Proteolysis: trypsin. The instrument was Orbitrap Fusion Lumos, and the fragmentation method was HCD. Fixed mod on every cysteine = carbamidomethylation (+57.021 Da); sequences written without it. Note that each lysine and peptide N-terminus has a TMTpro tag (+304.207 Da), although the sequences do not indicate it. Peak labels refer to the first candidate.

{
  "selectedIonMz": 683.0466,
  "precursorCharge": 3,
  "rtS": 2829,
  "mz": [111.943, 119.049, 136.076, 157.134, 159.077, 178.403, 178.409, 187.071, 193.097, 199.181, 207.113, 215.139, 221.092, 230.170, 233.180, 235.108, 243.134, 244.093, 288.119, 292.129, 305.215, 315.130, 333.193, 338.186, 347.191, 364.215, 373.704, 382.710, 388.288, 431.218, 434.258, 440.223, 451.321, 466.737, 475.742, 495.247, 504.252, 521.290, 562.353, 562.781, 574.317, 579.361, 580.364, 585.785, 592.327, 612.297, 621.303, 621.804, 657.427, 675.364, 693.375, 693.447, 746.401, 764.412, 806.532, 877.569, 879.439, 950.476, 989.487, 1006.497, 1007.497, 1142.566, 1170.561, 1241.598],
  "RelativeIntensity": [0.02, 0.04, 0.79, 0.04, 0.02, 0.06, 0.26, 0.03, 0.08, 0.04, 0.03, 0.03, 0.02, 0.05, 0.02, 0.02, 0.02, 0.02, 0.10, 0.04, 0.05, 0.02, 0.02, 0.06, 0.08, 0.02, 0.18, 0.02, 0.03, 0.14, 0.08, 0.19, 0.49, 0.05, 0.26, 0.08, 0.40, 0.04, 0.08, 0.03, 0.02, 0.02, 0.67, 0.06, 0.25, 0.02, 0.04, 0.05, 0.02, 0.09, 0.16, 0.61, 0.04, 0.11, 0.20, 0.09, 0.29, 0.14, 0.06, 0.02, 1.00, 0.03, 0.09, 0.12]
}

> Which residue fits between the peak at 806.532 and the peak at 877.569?
The two peaks differ by 71.037; this matches alanine (A), residue mass 71.037.

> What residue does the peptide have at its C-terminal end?
K (lysine).

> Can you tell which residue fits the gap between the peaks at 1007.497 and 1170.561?
Difference 163.064, in line with tyrosine (Y) (residue mass 163.063).

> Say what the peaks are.
451.321: y(1), 580.364: y(2), 693.447: y(3), 806.532: y(4), 877.569: y(5), 434.258: b(1), 521.290: b(2), 592.327: b(3), 693.375: b(4), 764.412: b(5), 879.439: b(6), 950.476: b(7), 1007.497: b(8), 1170.561: b(9), 1241.598: b(10), 562.353: y(2)-H2O, 574.317: b(3)-H2O, 675.364: b(4)-H2O, 746.401: b(5)-H2O, 989.487: b(8)-H2O, 1142.566: a(9), 159.077: int. SA, 187.071: int. AD, 193.097: int. GY-CO, 207.113: int. YA-CO, 215.139: int. LE-CO, 221.092: int. GY, 235.108: int. YA, 243.134: int. LE, 244.093: int. DAG, 288.119: int. TAD, 292.129: int. AGY, 315.130: int. ADAG, 136.076: Imm-Y, 305.215: tag ion

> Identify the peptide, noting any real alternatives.
ESATADAGYAILEK
Certainty: 0.99